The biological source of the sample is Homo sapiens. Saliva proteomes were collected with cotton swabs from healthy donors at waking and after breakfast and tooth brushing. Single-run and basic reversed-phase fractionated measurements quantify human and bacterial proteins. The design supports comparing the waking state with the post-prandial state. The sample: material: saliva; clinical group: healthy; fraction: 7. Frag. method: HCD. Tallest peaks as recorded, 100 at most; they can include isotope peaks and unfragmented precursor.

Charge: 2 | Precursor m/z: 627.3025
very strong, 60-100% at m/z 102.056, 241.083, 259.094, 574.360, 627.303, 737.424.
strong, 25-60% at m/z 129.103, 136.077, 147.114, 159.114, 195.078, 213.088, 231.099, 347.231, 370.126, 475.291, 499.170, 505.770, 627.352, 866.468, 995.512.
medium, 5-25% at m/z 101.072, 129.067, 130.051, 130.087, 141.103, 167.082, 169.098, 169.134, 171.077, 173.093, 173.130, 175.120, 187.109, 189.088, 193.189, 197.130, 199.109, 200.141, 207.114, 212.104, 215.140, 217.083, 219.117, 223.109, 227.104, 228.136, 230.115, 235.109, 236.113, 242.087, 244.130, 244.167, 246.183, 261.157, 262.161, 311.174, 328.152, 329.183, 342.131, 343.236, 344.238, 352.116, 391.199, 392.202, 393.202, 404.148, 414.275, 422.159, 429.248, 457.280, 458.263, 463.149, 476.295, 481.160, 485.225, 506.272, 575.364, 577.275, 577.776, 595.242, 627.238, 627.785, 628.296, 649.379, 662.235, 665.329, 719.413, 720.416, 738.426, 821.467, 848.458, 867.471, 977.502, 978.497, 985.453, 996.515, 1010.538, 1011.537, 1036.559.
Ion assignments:
101.072  Q immonium
102.056  a1
129.103  y1-H2O
130.087  y1-NH3
136.077  Y immonium
147.114  y1
200.141  int. VQ-CO
212.104  int. QT-H2O
228.136  int. VQ
230.115  int. QT
231.099  a2
241.083  b2-H2O
242.087  b2-H2O isotope
246.183  y2
259.094  b2
311.174  int. VQT-H2O
329.183  int. VQT
347.231  y3
370.126  b3-H2O
391.199  int. YVQ
404.148  int. Q[Deamidated]EY-H2O
422.159  int. Q[Deamidated]EY
457.280  y4-H2O
458.263  y4-NH3
475.291  y4
476.295  y4 isotope
499.170  b4-H2O
574.360  y5
575.364  y5 isotope
627.303  precursor++
662.235  b5-H2O
719.413  y6-H2O
737.424  y6
738.426  y6 isotope
848.458  y7-H2O
866.468  y7
867.471  y7 isotope
977.502  y8-H2O
978.497  y8-H2O isotope
995.512  y8
996.515  y8 isotope
Putative peptide: EEQ[Deamidated]EYVQTVK (99%)
PTMs: deamidation on Q3; Molecular formula: C54H84N12O22; Monoisotopic mass: 1252.5823 Da; Precursor error: +6.5 ppm; Explained intensity: 63%; Bonds covered: 8 of 9; Observed mass: 1252.590 Da; Residues the ladder does not order: none